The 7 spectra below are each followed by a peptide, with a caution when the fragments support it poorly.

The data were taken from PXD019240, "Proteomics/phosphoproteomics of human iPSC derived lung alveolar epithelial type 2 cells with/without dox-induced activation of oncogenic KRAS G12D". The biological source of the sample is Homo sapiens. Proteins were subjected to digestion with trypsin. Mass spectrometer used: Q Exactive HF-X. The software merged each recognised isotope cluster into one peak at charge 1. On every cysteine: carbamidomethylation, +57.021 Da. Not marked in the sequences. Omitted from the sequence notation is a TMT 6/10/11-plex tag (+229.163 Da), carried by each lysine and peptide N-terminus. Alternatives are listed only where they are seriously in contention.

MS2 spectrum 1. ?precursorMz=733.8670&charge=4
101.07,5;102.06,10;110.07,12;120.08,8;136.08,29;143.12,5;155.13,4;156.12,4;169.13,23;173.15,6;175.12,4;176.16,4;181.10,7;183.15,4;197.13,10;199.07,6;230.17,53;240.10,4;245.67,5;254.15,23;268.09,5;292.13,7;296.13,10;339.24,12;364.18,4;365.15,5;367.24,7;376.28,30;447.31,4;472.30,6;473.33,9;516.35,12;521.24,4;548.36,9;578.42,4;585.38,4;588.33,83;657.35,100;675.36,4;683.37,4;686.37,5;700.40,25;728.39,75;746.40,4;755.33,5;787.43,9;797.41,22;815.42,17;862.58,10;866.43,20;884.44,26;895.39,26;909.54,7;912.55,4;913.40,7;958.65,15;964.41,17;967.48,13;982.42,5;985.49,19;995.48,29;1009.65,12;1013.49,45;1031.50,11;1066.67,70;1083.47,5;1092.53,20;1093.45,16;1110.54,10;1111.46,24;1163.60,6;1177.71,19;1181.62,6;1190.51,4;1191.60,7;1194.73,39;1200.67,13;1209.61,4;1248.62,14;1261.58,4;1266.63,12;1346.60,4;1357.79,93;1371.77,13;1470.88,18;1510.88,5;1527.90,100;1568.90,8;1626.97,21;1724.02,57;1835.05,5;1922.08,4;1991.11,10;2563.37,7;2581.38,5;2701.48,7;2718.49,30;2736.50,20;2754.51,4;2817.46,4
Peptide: RSDSAS(+79.97)S(+79.97)EPVGIYQGFEKK
Certainty: 0.90
Lower-ranked matches: RSDS(+79.97)ASS(+79.97)EPVGIYQGFEKK - 0.10
Assignments (top candidate): 376.28 y1, 862.58 y3, 1009.65 y4, 1066.67 y5, 1194.73 y6, 1357.79 y7, 1470.88 y8, 1527.90 y9, 1626.97 y10, 1724.02 y11, 588.33 b3, 675.36 b4, 746.40 b5, 913.40 b6, 1177.71 y6-17, 1510.88 y9-17, 1835.05 y12-18, 1922.08 y13-98, 657.35 b4-18, 728.39 b5-18, 815.42 b6-98, 895.39 b6-18, 982.42 b7-98, 1111.46 b8-98, 169.13 internal PV-28, 197.13 internal PV, 254.15 internal PVG, 292.13 internal YQ, 367.24 internal PVGI, 101.07 Imm-Q, 102.06 Imm-E, 120.08 Imm-F, 136.08 Imm-Y, 230.17 tag ion

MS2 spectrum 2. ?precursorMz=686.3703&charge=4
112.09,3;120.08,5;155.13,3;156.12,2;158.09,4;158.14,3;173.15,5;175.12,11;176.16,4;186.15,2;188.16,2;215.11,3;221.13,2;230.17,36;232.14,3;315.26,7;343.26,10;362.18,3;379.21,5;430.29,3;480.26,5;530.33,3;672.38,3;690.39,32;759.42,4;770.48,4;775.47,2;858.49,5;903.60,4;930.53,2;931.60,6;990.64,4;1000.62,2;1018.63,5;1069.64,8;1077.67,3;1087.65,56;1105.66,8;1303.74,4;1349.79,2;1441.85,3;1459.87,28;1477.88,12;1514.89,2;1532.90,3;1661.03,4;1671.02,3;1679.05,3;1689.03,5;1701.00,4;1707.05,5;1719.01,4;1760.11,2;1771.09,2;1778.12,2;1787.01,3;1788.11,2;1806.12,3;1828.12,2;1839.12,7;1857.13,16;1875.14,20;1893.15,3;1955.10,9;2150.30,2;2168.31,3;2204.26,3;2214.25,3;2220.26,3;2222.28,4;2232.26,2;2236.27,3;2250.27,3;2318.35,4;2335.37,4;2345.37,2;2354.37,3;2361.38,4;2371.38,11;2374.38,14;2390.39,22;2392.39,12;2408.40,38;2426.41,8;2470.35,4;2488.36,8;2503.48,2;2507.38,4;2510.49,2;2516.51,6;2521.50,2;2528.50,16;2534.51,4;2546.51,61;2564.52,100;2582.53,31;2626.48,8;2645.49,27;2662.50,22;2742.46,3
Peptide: ISSGKSS(+79.97)PFKVS(+79.97)PLTFGR
Certainty: 0.98
Assignments: 175.12 y1, 232.14 y2, 379.21 y3, 480.26 y4, 690.39 y6, 343.26 b1, 430.29 b2, 931.60 b5, 1018.63 b6, 1787.01 b10, 158.09 y1-17, 215.11 y2-17, 362.18 y3-17, 759.42 y7-98, 858.49 y8-98, 1459.87 y11-98, 1000.62 b6-18, 1087.65 b7-98, 1689.03 b10-98, 1788.11 b11-98, 1955.10 b12-98, 315.26 a1, 903.60 a5, 990.64 a6, 2742.46 precursor, 112.09 Imm-R-17, 120.08 Imm-F, 230.17 tag ion

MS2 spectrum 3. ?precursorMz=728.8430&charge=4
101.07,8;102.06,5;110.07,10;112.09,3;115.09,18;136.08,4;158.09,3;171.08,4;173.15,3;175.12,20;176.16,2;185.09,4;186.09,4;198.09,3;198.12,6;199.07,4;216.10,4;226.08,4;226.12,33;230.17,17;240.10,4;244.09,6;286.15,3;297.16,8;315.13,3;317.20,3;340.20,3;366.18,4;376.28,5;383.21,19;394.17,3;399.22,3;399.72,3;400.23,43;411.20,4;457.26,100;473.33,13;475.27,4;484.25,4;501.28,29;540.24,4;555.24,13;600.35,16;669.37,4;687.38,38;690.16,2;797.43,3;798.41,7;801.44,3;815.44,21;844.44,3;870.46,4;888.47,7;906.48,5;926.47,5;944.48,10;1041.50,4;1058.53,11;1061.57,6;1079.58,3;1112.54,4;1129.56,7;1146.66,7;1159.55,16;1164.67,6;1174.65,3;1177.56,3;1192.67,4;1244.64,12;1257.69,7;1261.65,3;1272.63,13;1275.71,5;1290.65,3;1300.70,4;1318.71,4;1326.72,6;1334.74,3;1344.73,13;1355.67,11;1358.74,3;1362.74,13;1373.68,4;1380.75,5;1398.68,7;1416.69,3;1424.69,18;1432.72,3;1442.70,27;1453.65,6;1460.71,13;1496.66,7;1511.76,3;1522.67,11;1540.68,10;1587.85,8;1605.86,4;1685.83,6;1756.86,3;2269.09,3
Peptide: SGT(+79.97)PPRQGSITS(+79.97)PQANEQSVTPQR
Certainty: 0.50
Lower-ranked matches: SGT(+79.97)PPRQGSIT(+79.97)SPQANEQSVTPQR - 0.45
Assignments (top candidate): 175.12 y1, 400.23 y3, 501.28 y4, 600.35 y5, 687.38 y6, 815.44 y7, 944.48 y8, 1058.53 y9, 1129.56 y10, 317.20 b1, 555.24 b3, 1177.56 b9, 1290.65 b10, 158.09 y1-17, 286.15 y2-17, 383.21 y3-17, 484.25 y4-17, 669.37 y6-18, 797.43 y7-18, 798.41 y7-17, 399.22 y7-18(2+), 926.47 y8-18, 1041.50 y9-17, 1112.54 y10-17, 457.26 b3-98, 1079.58 b9-98, 1159.55 b9-18, 1192.67 b10-98, 1272.63 b10-18, 1373.68 b11-18, 1460.71 b12-98, 1540.68 b12-18, 1685.83 b14-98, 1756.86 b15-98, 186.09 internal QG, 198.09 internal QS-18, 198.12 internal PQ-28, 216.10 internal QS, 226.08 internal NE-18, 226.12 internal PQ, 244.09 internal NE, 297.16 internal PQA, 315.13 internal ANE, 411.20 internal PQAN, 540.24 internal PQANE, 101.07 Imm-Q, 102.06 Imm-E, 112.09 Imm-R-17, 230.17 tag ion

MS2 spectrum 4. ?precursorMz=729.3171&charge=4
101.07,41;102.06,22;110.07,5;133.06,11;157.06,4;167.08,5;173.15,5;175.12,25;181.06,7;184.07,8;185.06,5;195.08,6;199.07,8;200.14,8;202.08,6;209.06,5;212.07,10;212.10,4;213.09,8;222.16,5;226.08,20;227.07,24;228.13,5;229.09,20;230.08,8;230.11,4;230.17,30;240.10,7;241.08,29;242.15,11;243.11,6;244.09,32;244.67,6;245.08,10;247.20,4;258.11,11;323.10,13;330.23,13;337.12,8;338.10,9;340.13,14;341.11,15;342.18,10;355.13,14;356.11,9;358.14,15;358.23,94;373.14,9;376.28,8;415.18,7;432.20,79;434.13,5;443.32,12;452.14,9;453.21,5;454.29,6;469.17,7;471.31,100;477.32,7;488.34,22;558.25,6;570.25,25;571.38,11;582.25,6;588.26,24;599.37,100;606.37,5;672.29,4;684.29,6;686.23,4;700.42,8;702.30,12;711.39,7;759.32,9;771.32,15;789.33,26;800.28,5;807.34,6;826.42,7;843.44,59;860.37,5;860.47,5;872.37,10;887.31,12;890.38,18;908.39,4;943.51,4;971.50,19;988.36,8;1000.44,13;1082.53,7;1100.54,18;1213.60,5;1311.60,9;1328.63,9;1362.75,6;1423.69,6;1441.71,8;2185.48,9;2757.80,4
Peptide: QLQEDQENNLQDNQTSNSS(+79.97)PCR
Certainty: 0.80
Lower-ranked matches: QLQEDQENNLQDNQTSNS(+79.97)SPCR - 0.15
Assignments (top candidate): 175.12 y1, 432.20 y3, 686.23 y5, 800.28 y6, 887.31 y7, 988.36 y8, 358.23 b1, 471.31 b2, 599.37 b3, 843.44 b5, 971.50 b6, 1100.54 b7, 1328.63 b9, 1441.71 b10, 415.18 y3-17, 588.26 y5-98, 702.30 y6-98, 789.33 y7-98, 890.38 y8-98, 454.29 b2-17, 711.39 b4-17, 826.42 b5-17, 1082.53 b7-18, 1311.60 b9-17, 1423.69 b10-18, 330.23 a1, 443.32 a2, 571.38 a3, 943.51 a6, 184.07 internal SN-18, 200.14 internal NL-28, 202.08 internal SN, 212.10 internal QT-18, 227.07 internal ED-18, 228.13 internal NL, 229.09 internal NN, 230.08 internal DN, 230.11 internal QT, 240.10 internal QE-18, 242.15 internal LQ, 243.11 internal NQ, 244.09 internal DQ, 245.08 internal ED, 258.11 internal QE, 340.13 internal ENN-18, 342.18 internal NNL, 355.13 internal QED-18, 358.14 internal ENN, 373.14 internal QED, 101.07 Imm-Q, 102.06 Imm-E, 230.17 tag ion

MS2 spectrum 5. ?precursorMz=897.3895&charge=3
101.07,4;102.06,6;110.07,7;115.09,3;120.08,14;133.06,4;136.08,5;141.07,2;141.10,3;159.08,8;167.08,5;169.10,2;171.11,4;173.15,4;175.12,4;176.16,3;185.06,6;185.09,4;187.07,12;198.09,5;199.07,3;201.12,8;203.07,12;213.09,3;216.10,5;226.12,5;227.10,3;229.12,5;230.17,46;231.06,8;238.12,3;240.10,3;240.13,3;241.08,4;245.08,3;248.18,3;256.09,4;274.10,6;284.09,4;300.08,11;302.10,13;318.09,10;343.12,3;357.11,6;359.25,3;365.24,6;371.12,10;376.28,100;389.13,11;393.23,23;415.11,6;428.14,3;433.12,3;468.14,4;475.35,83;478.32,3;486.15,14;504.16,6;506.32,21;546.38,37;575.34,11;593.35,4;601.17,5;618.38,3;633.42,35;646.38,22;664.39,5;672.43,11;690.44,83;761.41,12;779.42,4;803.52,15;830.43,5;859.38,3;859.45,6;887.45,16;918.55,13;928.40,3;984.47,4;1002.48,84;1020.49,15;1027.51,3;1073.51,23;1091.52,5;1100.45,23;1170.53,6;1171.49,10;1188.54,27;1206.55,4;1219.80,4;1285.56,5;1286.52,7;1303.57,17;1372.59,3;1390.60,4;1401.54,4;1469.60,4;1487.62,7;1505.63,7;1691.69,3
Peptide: YLSADS(+79.97)GDADDS(+79.97)DADLGSAVK
Certainty: 0.70
Lower-ranked matches: YLS(+79.97)ADS(+79.97)GDADDSDADLGSAVK - 0.20; YLS(+79.97)ADSGDADDS(+79.97)DADLGSAVK - 0.05
Assignments (top candidate): 376.28 y1, 475.35 y2, 546.38 y3, 633.42 y4, 690.44 y5, 803.52 y6, 918.55 y7, 393.23 b1, 506.32 b2, 593.35 b3, 664.39 b4, 779.42 b5, 359.25 y1-17, 672.43 y5-18, 575.34 b3-18, 646.38 b4-18, 761.41 b5-18, 928.40 b6-18, 1020.49 b8-98, 1100.45 b8-18, 1091.52 b9-98, 1171.49 b9-18, 1206.55 b10-98, 1286.52 b10-18, 1401.54 b11-18, 365.24 a1, 478.32 a2, 141.07 internal SA-18, 159.08 internal SA, 171.11 internal LG, 187.07 internal AD, 198.09 internal GSA-18, 201.12 internal LS, 203.07 internal DD-28, 216.10 internal GSA, 229.12 internal DL, 231.06 internal DD, 256.09 internal SAD-18, 274.10 internal SAD, 302.10 internal DAD, 136.08 Imm-Y, 230.17 tag ion

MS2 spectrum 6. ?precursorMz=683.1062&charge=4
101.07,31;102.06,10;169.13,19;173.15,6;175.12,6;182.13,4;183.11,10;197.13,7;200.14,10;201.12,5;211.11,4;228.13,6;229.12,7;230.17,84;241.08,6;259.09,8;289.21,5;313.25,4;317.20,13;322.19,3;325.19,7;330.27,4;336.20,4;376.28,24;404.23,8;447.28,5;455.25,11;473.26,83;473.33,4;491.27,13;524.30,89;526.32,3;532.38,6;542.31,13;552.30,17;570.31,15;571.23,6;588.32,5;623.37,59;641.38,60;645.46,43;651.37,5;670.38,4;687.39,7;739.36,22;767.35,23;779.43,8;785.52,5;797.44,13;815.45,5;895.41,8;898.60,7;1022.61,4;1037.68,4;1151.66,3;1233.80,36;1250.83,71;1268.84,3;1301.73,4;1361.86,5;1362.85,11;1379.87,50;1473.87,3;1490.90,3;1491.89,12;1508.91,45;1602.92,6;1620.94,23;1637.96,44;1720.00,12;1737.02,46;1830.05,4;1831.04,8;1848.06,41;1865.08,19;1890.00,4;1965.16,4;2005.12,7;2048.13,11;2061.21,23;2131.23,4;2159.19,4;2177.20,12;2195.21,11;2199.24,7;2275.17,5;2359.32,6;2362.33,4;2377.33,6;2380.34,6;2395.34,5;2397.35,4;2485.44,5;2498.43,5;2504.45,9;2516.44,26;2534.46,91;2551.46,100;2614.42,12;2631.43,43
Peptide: SSS(+79.97)PVQVEEEPVRLAS(+79.97)LRK
Certainty: 0.98
Assignments: 376.28 y1, 532.38 y2, 645.46 y3, 2159.19 y16, 317.20 b1, 404.23 b2, 571.23 b3, 767.35 b5, 895.41 b6, 785.52 y5-98, 898.60 y6-98, 1250.83 y9-98, 1379.87 y10-98, 1508.91 y11-98, 1637.96 y12-98, 1737.02 y13-98, 1865.08 y14-98, 2061.21 y16-98, 473.26 b3-98, 570.31 b4-98, 797.44 b6-98, 289.21 a1, 739.36 a5, 325.19 internal PVQ, 101.07 Imm-Q, 102.06 Imm-E, 230.17 tag ion

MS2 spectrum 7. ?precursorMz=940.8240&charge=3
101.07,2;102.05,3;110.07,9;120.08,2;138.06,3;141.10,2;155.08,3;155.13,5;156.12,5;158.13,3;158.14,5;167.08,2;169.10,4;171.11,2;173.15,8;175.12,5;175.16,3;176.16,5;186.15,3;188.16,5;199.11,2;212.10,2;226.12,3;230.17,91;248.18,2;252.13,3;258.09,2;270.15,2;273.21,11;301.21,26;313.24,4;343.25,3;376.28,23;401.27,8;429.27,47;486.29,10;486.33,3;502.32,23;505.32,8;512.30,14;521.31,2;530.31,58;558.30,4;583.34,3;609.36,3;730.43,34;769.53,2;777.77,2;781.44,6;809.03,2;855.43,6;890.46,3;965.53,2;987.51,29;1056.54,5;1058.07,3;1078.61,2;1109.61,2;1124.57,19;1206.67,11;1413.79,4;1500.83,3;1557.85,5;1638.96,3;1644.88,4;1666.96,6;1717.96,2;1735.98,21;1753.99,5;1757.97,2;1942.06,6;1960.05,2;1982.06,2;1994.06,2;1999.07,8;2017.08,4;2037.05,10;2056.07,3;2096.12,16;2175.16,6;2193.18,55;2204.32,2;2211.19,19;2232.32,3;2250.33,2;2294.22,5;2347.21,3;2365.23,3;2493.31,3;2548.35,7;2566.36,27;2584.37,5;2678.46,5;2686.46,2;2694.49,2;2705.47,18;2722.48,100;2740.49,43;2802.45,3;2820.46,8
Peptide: AQTPPGPSLSGSKS(+79.97)PCPQEK
Certainty: 0.98
Assignments: 376.28 y1, 505.32 y2, 730.43 y4, 890.46 y5, 987.51 y6, 301.21 b1, 429.27 b2, 530.31 b3, 781.44 b6, 965.53 b8, 1078.61 b9, 1666.96 b13, 1056.54 y7-98, 1413.79 y8-98, 1500.83 y9-98, 1557.85 y10-98, 1644.88 y11-98, 1757.97 y12-98, 1942.06 y14-98, 1999.07 y15-98, 2096.12 y16-98, 2193.18 y17-98, 2294.22 y18-98, 512.30 b3-18, 609.36 b4-18, 1735.98 b14-98, 2347.21 b19-98, 273.21 a1, 401.27 a2, 502.32 a3, 1638.96 a13, 2820.46 precursor, 155.08 internal PG, 171.11 internal TP-28, 199.11 internal TP, 226.12 internal PQ, 252.13 internal PPG, 258.09 internal PC, 101.07 Imm-Q, 102.05 Imm-E, 230.17 tag ion